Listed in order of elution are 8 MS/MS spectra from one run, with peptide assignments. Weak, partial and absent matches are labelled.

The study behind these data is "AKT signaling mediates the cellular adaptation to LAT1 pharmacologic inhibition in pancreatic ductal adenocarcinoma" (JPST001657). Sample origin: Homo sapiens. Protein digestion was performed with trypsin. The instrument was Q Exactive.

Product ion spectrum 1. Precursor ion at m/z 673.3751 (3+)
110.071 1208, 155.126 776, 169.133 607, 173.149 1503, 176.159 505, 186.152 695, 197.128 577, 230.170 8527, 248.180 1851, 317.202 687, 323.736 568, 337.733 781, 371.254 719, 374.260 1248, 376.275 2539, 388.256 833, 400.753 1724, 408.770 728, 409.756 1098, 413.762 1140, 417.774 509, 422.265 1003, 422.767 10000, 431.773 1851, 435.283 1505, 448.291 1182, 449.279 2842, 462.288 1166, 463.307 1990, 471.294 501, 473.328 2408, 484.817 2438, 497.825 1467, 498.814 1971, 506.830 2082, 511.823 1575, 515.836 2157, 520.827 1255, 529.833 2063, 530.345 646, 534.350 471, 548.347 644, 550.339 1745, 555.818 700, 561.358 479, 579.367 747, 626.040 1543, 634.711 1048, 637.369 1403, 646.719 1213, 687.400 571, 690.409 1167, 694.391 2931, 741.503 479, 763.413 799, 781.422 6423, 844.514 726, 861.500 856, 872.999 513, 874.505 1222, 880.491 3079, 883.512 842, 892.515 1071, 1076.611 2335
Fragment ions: 230.170 -> tag ion; 317.202 -> b1; 337.733 -> b2++; 376.275 -> y1; 388.256 -> b3++; 422.767 -> b4-H3PO4++; 463.307 -> y2; 471.294 -> b5-H3PO4++; 520.827 -> b6-H3PO4++; 550.339 -> y3; 637.369 -> y4; 694.391 -> y5; 763.413 -> y6-H2O; 781.422 -> y6; 880.491 -> y7; 1076.611 -> y9
Hits:
1. [+229.1629]-SK[+229.1629]TS[+79.9663]PVVSGSSSK[+229.1629], high
Calculated monoisotopic mass: 2017.1065 Da; Backbone bonds with an ion: 11 of 12; Observed mass: 2017.103 Da

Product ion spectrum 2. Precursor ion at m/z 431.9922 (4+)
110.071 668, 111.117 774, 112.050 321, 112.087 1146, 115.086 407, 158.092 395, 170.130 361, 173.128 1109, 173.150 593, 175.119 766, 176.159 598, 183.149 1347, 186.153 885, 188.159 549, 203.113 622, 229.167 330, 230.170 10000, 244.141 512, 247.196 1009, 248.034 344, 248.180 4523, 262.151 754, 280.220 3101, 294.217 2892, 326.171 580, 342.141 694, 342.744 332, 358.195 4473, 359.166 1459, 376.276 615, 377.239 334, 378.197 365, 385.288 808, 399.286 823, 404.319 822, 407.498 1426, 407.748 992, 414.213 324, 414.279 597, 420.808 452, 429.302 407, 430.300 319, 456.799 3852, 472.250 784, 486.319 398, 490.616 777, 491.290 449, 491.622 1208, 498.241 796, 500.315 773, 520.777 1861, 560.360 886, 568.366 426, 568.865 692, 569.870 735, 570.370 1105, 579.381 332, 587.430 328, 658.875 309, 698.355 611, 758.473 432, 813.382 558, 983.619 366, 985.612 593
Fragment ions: 112.087 -> immonium R-NH3; 158.092 -> y1-NH3; 175.119 -> y1; 230.170 -> tag ion; 244.141 -> y2-H3PO4; 294.217 -> b1++; 326.171 -> PID internal; 342.744 -> b2++; 358.195 -> y6-H3PO4++; 359.166 -> y3-H3PO4; 399.286 -> b3++; 407.498 -> p-H3PO4++++; 407.748 -> p-H3PO4++++ 13C; 456.799 -> b4++; 472.250 -> y8-H3PO4++; 500.315 -> b5++; 520.777 -> y9-H3PO4++; 587.430 -> b1
Hits:
1. [+229.1629]-K[+229.1629]PIDSLRDS[+79.9663]R, fairly high
2. [+229.1629]-K[+229.1629]PIDS[+79.9663]LRDSR, very low
The doubt is over which residue is modified.
Calculated monoisotopic mass: 1723.9388 Da; Backbone bonds with an ion: 6 of 9; Observed mass: 1723.940 Da

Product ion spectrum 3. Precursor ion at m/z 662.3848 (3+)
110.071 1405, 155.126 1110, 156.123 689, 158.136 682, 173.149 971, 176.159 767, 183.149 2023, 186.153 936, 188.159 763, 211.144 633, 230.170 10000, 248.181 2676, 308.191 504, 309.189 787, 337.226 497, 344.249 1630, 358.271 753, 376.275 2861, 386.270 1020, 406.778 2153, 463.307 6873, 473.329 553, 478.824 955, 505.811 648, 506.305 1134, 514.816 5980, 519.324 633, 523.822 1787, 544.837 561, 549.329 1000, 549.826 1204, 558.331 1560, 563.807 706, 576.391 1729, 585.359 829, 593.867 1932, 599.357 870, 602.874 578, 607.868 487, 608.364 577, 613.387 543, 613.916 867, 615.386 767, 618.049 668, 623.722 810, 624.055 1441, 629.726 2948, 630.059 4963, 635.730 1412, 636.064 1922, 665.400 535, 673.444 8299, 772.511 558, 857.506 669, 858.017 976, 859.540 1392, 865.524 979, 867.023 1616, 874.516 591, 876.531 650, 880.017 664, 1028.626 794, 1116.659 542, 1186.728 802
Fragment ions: 230.170 -> tag ion; 337.226 -> y4++; 376.275 -> y1; 386.270 -> b1; 406.778 -> b3-H3PO4++; 463.307 -> y2; 514.816 -> b5-H3PO4++; 558.331 -> b6-H3PO4++; 563.807 -> b5++; 576.391 -> y3; 607.868 -> b7-H3PO4++; 608.364 -> b7-H3PO4++ 13C; 629.726 -> p-H3PO4+++; 630.059 -> p-H3PO4+++ 13C; 673.444 -> y4; 772.511 -> y5; 859.540 -> y6; 1028.626 -> b5-H3PO4
Hits:
1. [+229.1629]-RK[+229.1629]S[+79.9663]TDSVPISK[+229.1629], fairly high
Calculated monoisotopic mass: 1984.1327 Da; Backbone bonds with an ion: 7 of 10; Observed mass: 1984.133 Da

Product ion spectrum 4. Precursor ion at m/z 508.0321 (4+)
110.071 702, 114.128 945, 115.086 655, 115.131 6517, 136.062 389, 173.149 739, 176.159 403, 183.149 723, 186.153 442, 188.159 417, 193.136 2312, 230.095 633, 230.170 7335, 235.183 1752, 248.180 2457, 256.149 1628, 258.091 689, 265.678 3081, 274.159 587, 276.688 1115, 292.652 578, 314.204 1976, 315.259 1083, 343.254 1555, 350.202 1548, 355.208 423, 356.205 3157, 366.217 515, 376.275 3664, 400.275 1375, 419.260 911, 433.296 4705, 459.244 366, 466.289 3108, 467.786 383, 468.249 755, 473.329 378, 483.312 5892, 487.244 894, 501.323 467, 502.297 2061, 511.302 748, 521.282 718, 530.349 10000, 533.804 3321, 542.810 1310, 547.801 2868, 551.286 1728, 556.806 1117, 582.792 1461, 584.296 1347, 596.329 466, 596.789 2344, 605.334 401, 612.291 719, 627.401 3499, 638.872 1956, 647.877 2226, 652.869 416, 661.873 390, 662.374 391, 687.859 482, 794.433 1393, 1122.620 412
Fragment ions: 230.095 -> PC[+57.0215]-CO internal; 230.170 -> tag ion; 258.091 -> PC[+57.0215] internal; 265.678 -> y3++; 314.204 -> y4++; 315.259 -> a1; 343.254 -> b1; 355.208 -> PTR internal; 376.275 -> y1; 400.275 -> b2; 419.260 -> b6-H3PO4++; 433.296 -> y2; 459.244 -> b6-H2O++; 467.786 -> b7-H3PO4++; 468.249 -> b6++; 483.312 -> b3-H3PO4; 530.349 -> y3; 547.801 -> b8-H3PO4++; 596.329 -> b9-H3PO4++; 596.789 -> b8++; 612.291 -> PTRPC[+57.0215] internal; 627.401 -> y4; 652.869 -> b10-H3PO4++
Hits:
1. [+229.1629]-IGT[+79.9663]PTRPC[+57.0215]PLPPGK[+229.1629], low
2. [+229.1629]-IGTPT[+79.9663]RPC[+57.0215]PLPPGK[+229.1629], low
The doubt is over which residue is modified.
Observed mass: 2028.099 Da

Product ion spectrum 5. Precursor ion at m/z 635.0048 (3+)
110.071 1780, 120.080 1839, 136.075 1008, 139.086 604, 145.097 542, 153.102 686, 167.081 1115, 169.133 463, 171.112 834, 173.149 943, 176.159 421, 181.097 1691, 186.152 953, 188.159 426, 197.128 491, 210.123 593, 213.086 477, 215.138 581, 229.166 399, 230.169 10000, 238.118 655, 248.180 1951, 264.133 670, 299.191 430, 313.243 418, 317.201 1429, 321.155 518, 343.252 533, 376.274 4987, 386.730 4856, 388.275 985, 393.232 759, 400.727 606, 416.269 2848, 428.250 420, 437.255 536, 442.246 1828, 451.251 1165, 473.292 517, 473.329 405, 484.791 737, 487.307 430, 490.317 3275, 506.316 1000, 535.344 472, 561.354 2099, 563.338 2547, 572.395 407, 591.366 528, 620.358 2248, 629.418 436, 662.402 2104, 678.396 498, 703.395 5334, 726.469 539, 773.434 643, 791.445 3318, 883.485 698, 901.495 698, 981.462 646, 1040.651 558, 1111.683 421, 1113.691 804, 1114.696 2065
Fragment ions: 120.080 -> immonium F; 197.128 -> TL-H2O internal; 215.138 -> TL internal; 230.169 -> tag ion; 317.201 -> b1; 376.274 -> y1; 388.275 -> a2; 416.269 -> b2; 473.292 -> y2-NH3; 490.317 -> y2; 535.344 -> a3; 561.354 -> y3; 563.338 -> b3; 620.358 -> b4; 662.402 -> y4; 703.395 -> b5-H3PO4; 773.434 -> y5-H2O; 791.445 -> y5; 901.495 -> b7-H3PO4; 981.462 -> b7-H2O
Hits:
1. [+229.1629]-SVFGT[+79.9663]PTLETANK[+229.1629], high
Calculated monoisotopic mass: 1901.9905 Da; Backbone bonds with an ion: 9 of 12; Observed mass: 1901.993 Da

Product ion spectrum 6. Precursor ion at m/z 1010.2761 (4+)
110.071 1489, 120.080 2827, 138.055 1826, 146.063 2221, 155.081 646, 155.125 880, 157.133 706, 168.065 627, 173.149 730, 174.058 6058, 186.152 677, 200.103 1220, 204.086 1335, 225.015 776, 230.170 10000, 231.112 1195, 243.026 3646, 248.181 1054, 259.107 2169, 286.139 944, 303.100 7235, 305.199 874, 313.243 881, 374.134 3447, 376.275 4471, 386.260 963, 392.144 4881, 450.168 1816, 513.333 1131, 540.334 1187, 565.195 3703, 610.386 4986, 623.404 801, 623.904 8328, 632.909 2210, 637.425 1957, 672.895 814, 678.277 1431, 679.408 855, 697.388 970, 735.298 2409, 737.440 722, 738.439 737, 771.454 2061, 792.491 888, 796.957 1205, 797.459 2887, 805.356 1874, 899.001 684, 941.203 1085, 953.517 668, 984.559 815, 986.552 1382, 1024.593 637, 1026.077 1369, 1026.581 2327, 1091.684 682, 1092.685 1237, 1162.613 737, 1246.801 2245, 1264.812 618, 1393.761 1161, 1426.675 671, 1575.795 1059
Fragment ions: 110.071 -> immonium H; 120.080 -> immonium F; 146.063 -> a1; 155.081 -> PG internal; 174.058 -> b1; 200.103 -> GAA internal; 230.170 -> tag ion; 286.139 -> DLG internal; 303.100 -> b2; 374.134 -> EFD-H2O internal; 376.275 -> y1; 392.144 -> EFD internal; 450.168 -> b3; 513.333 -> y2; 565.195 -> b4; 610.386 -> y3; 623.904 -> y7-H3PO4++; 672.895 -> y7++; 678.277 -> b5; 679.408 -> y4-H3PO4; 735.298 -> b6; 738.439 -> y10-H3PO4++; 771.454 -> PTSQK[+229.1629] internal; 792.491 -> y5-H3PO4; 1026.077 -> y17-H3PO4++; 1026.581 -> y17-H3PO4++ 13C; 1246.801 -> y7-H3PO4
Hits:
1. [+42.0106]-MEFDLGAALEPTSQK[+229.1629]PGVGAGHGGDPK[+229.1629]LS[+79.9663]PHK[+229.1629], fairly high
Calculated monoisotopic mass: 4037.0690 Da; Backbone bonds with an ion: 10 of 31; Observed mass: 4037.075 Da

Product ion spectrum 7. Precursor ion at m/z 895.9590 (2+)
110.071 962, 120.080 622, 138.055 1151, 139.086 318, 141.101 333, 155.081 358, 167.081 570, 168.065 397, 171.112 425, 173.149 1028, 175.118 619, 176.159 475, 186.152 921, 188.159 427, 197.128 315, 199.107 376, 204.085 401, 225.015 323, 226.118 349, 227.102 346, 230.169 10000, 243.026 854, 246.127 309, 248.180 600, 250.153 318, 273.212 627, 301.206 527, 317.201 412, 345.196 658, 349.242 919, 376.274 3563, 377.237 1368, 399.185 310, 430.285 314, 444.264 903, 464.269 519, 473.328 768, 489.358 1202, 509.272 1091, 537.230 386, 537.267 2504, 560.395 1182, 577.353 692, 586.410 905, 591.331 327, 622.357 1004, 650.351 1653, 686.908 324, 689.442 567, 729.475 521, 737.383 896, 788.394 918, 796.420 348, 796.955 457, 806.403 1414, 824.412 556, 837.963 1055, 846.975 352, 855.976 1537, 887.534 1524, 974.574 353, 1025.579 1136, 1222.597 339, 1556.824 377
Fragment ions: 120.080 -> immonium F; 230.169 -> tag ion; 349.242 -> a1; 376.274 -> y1; 377.237 -> b1; 399.185 -> PTEA internal; 489.358 -> y2; 509.272 -> a2; 537.267 -> b2; 560.395 -> y3; 622.357 -> a3; 650.351 -> b3; 689.442 -> y4; 737.383 -> b4; 806.403 -> b5-H3PO4; 846.975 -> p-H3PO4++; 887.534 -> y6
Hits:
1. [+229.1629]-FC[+57.0215]LSS[+79.9663]PTEALK[+229.1629], fairly high
Calculated monoisotopic mass: 1789.9091 Da; Backbone bonds with an ion: 9 of 10; Observed mass: 1789.903 Da

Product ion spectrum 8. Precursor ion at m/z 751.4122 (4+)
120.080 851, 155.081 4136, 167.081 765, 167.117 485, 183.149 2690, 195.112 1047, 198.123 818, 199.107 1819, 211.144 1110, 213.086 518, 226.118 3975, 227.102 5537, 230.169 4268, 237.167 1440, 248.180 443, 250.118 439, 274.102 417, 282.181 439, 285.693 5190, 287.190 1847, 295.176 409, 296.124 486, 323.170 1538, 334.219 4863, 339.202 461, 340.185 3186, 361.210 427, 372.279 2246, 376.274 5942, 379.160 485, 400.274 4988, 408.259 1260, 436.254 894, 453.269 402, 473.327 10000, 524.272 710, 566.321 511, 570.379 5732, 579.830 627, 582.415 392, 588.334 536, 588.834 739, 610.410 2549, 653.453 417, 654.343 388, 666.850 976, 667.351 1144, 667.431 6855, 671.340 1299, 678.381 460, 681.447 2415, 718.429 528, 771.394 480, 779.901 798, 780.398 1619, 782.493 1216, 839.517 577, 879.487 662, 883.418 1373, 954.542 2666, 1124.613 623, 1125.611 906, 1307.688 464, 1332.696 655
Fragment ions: 155.081 -> PG internal; 167.117 -> PP-CO internal; 183.149 -> IP-CO internal; 195.112 -> PP internal; 199.107 -> PE-CO internal; 211.144 -> IP internal; 226.118 -> PGA internal; 227.102 -> PE internal; 230.169 -> tag ion; 237.167 -> y2++; 274.102 -> TGD internal; 282.181 -> PLA internal; 285.693 -> y3++; 287.190 -> b1; 323.170 -> PGAP internal; 334.219 -> y4++; 339.202 -> LPGA internal; 340.185 -> PEL internal; 372.279 -> a2; 376.274 -> y1; 400.274 -> b2; 436.254 -> PGAPL internal; 453.269 -> PELL internal; 473.327 -> y2; 570.379 -> y3; 582.415 -> a4; 610.410 -> b4; 653.453 -> a5; 667.431 -> y4; 681.447 -> b5; 782.493 -> b6; 839.517 -> b7; 954.542 -> b8; 1124.613 -> b10-H3PO4
Hits:
1. [+229.1629]-GIPLATGDTS[+79.9663]PEPELLPGAPLPPPK[+229.1629], medium
2. [+229.1629]-GIPLATGDT[+79.9663]SPEPELLPGAPLPPPK[+229.1629], very low
The doubt is over which residue is modified.
Observed mass: 3001.620 Da